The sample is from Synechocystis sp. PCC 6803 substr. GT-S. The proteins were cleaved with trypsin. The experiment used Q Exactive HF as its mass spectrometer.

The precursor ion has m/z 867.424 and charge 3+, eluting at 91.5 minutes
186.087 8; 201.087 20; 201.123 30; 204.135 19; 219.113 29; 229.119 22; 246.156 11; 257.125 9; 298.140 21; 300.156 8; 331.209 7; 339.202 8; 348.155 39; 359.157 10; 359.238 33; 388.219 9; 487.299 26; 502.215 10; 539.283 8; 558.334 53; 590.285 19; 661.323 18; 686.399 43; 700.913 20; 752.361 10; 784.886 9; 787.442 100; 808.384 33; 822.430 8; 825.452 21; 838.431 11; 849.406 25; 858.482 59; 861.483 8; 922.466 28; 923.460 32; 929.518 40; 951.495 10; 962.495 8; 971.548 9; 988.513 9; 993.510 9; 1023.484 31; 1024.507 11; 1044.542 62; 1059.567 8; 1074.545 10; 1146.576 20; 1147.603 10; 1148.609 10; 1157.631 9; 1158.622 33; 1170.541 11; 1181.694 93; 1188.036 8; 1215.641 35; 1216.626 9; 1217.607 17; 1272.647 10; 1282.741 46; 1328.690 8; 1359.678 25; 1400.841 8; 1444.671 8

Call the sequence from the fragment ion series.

Precursor m/z 867.424, charge 3+, neutral mass 2599.250 Da.

Reading the y ions from the C-terminus, with water plus a proton (19.018) as the start:
y2 246.156: +227.138 = perhaps A + R, or L/I + N, or Q + V (order unknown)
y3 359.238: +113.082 = L/I
y4 487.299: +128.061 = Q
y5 558.334: +71.035 = A
y6 686.399: +128.065 = Q
y7 787.442: +101.043 = T
y8 858.482: +71.040 = A
y9 929.518: +71.036 = A
y10 1044.542: +115.024 = D
y11 1157.631: +113.089 = L/I
y12 1272.647: +115.016 = D
y13 1359.678: +87.031 = S
Last y ion to whole peptide (MH+): 1240.58 = residues not identified by this step

b ladder from the N-terminus, baseline proton = 1.007:
b2 219.113: +218.106 = perhaps A + F (order unknown)
b3 348.155: +129.042 = E
b5 590.285: +242.130 = perhaps E + L/I, or K + N (order unknown)
b6 661.323: +71.038 = A
b7 808.384: +147.061 = F
b9 1023.484: +215.100 = perhaps N + T, or Q + S (order unknown)
b10 1170.541: +147.057 = F

Across the two ladders, b 1170.541 to the complement of y 1359.678: 71.05 = A

The steps fix {218.106}E{242.130}AF{215.100}FASDLDAATQAQL{227.138}, where a mass stands for residues that they leave open. I and L are not distinguished.

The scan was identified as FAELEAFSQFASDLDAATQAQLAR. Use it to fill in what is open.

FA weighs 218.106, for the gap of 218.106.
LE weighs 242.127, for the gap of 242.130.
SQ weighs 215.091, for the gap of 215.100.
AR weighs 227.138, for the gap of 227.138.
Total: 2599.255 Da calculated, 2599.250 Da from the precursor.

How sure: 0.99
Peak annotations: 201.087: AE internal | 201.123: DL-CO internal | 219.113: b2 | 229.119: DL internal | 246.156: y2 | 300.156: LDA internal | 348.155: b3 | 359.157: DAAT internal | 359.238: y3 | 487.299: y4 | 558.334: y5 | 590.285: b5 | 661.323: b6 | 686.399: y6 | 787.442: y7 | 808.384: b7 | 858.482: y8 | 929.518: y9 | 1023.484: b9 | 1044.542: y10 | 1157.631: y11 | 1170.541: b10 | 1272.647: y12 | 1359.678: y13